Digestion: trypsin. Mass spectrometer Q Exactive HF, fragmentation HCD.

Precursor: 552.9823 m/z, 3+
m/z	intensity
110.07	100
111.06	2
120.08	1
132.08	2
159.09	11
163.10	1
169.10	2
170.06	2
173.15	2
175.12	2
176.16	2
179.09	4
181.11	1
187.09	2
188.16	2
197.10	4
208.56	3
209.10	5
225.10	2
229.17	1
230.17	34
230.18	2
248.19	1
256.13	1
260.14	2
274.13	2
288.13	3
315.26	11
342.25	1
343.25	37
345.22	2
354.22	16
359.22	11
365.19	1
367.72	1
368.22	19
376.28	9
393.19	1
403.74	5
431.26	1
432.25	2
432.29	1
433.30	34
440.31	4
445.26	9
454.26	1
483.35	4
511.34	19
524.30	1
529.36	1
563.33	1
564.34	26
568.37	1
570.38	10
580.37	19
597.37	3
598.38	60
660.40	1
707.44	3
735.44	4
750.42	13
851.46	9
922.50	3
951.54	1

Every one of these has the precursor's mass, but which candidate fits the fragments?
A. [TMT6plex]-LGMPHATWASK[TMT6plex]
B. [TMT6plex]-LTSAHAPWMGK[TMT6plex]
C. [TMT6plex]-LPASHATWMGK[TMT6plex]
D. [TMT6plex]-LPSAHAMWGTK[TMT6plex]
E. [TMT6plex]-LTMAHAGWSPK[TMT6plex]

It's C: [TMT6plex]-LPASHATWMGK[TMT6plex]. Number of matched b and y ions: 2 for A, 6 for B, 14 for C, 9 for D and 2 for E.

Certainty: 99%
Peak assignments:
110.07	immonium H
159.09	immonium W
169.10	int. PA
181.11	int. HA-CO
209.10	int. HA
230.17	cleaved tag
256.13	int. PAS
260.14	int. TW-CO
288.13	int. TW
315.26	a1
343.25	b1
359.22	b5-H2O(2+)
368.22	b5(2+)
376.28	y1
393.19	int. PASH
403.74	b6(2+)
433.30	y2
440.31	b2
445.26	b7-H2O(2+)
454.26	b7(2+)
483.35	a3
511.34	b3
564.34	y3
570.38	a4
580.37	b4-H2O
598.38	b4
707.44	a5
735.44	b5
750.42	y4
851.46	y5
922.50	y6